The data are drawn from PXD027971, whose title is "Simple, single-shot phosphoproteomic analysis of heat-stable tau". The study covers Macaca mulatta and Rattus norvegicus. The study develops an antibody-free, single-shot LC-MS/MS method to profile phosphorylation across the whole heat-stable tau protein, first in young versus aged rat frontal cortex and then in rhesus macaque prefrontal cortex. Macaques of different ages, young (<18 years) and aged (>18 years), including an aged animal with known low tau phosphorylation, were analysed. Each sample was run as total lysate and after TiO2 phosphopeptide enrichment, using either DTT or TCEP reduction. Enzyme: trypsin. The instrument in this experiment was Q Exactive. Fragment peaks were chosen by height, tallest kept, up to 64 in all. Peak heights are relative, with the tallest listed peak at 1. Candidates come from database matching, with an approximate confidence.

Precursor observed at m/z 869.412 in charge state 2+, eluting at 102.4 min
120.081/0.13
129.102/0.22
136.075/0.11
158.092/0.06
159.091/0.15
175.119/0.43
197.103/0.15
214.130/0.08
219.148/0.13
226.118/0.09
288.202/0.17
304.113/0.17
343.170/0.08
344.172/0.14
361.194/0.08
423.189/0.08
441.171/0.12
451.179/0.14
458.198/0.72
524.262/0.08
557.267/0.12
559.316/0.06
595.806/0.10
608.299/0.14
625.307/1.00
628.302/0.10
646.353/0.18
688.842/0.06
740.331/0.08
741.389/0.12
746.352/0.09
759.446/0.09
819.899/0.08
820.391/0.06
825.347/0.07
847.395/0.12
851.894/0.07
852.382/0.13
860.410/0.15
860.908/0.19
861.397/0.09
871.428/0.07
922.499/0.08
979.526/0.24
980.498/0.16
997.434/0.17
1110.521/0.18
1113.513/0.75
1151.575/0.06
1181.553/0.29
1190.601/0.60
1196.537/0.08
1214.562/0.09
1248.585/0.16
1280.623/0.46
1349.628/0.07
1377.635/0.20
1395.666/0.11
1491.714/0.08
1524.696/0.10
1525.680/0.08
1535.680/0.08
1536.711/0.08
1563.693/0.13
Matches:
#1 GREDVALEQDTYWR [0.99]
PTMs: none
Elemental formula: C75H112N22O26
Calculated monoisotopic mass: 1736.8118 Da
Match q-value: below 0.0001
Observed mass: 1736.809 Da
Residues whose order the peaks leave open: G1-R2, E8-Q9
Ion assignments: [(136.075, "immonium Y"), (158.092, "y1-NH3"), (159.091, "immonium W"), (175.119, "y1"), (197.103, "b2-NH3"), (214.130, "b2"), (343.170, "b3"), (344.172, "y2-NH3"), (361.194, "y2"), (441.171, "b4-NH3"), (458.198, "b4"), (524.262, "y3"), (557.267, "b5"), (625.307, "y4"), (628.302, "b6"), (740.331, "y5"), (741.389, "b7"), (860.410, "p-H2O^2"), (860.908, "p-NH3^2"), (997.434, "y7"), (1110.521, "y8"), (1113.513, "b10"), (1181.553, "y9"), (1196.537, "b11-H2O"), (1214.562, "b11"), (1280.623, "y10"), (1349.628, "a12"), (1377.635, "b12"), (1395.666, "y11"), (1524.696, "y12"), (1563.693, "b13")]